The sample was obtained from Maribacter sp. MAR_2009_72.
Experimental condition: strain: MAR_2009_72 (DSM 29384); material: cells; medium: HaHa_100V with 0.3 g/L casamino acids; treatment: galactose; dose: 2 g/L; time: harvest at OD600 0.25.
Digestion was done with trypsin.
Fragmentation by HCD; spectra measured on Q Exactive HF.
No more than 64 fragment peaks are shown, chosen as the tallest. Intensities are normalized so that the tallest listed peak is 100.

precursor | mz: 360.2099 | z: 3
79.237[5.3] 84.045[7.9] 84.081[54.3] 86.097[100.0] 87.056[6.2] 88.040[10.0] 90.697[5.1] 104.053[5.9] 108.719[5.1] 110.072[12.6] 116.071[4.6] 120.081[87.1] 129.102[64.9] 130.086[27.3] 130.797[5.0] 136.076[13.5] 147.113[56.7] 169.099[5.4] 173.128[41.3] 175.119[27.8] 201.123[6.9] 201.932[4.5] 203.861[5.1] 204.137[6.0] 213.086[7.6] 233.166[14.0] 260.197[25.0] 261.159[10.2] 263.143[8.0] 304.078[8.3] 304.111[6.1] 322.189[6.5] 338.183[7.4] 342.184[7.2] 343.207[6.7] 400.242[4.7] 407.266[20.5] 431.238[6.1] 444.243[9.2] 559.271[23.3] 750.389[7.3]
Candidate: SLKN[Deamidated]DLFLK
Certainty: 98%
Modifications: deamidation on N4
Theoretical neutral mass: 1077.6070 Da
Error: +0.8 ppm
Matched intensity: 76%
Bonds covered: 7 of 8
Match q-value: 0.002
Stretches of unproven order: S1-L2
Annotated peaks:
mz,ion
147.113,y1
260.197,y2
407.266,y3
204.137,y3^2
750.389,y6
201.123,b2
444.243,b4
559.271,b5
129.102,y1-18
130.086,y1-17
431.238,y7-17^2
173.128,a2
233.166,internal LF-28
261.159,internal LF
84.081,immonium K-17
86.097,immonium L/I
88.040,immonium D
120.081,immonium F